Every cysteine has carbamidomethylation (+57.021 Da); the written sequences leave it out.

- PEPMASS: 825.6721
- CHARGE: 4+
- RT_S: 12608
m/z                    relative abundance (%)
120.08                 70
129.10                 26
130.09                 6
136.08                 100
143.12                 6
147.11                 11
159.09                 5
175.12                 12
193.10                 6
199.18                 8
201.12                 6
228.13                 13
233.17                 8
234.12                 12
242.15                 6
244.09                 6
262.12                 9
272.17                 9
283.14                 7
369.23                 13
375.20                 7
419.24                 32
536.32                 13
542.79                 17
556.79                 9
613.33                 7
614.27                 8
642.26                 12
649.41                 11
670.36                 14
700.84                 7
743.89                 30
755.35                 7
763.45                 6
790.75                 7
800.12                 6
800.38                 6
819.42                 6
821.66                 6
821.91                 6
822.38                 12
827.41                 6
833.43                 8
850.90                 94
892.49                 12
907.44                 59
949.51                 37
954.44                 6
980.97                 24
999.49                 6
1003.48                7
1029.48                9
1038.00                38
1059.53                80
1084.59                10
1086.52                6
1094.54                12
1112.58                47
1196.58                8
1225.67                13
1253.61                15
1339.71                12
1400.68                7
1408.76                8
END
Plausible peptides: {"LITHALGGEGYLNFIGNEFGHPEWLDFPR": 0.99}
PTMs: none; Formula: C155H219N39O42; Calculated mass: 3298.6200 Da; Precursor error: +11.9 ppm; Matched intensity: 80%; Cleavages seen: 19 of 28; Protein match: 1,4-alpha-glucan branching enzyme (A0A8R2GAR6); Protein positions: 510-538; Residues the ladder does not order: L1-A5, N17-E18, P22-E23, W24-D26
Matched peaks: 136.08 = immonium Y, 850.90 = y14++, 1059.53 = y8, 120.08 = immonium F, 907.44 = y15++, 1112.58 = b11, 1038.00 = y17++, 949.51 = b10, 419.24 = y3, 743.89 = b14++, 980.97 = y16++, 1253.61 = y10, 670.36 = b13++, 228.13 = internal LN, 1225.67 = b12, 536.32 = b5, 234.12 = internal NF-CO, 175.12 = y1, 1094.54 = y18++, 822.38 = y13++, 1339.71 = b13, 892.49 = b9, 649.41 = b6, 262.12 = internal NF, 556.79 = b11++, 272.17 = y2, 1029.48 = y17-NH3++, 199.18 = a2, 1196.58 = y9, 833.43 = y6, 1400.68 = y11, 375.20 = internal LNF, 613.33 = b12++, 700.84 = y11++, 244.09 = internal NE, 242.15 = internal ALG, 763.45 = b8, 159.09 = immonium W

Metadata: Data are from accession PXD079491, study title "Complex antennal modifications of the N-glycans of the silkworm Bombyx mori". Origin (species): Bombyx mori. The study characterises the N-glycome and N-glycoproteome of the silkworm Bombyx mori larvae and pupae, including virus-susceptible and virus-resistant strains, and finds glucuronylated and phosphorylcholine-modified glycans. The deposited run is a HILIC-enriched tryptic glycopeptide sample used to identify which proteins carry these glycans. Sample details: extract: HILIC glycopeptide enrichment, trypsin in-solution digest. Peptides were generated by digestion with trypsin. Spectra were acquired by HCD fragmentation; the instrument was Q Exactive HF.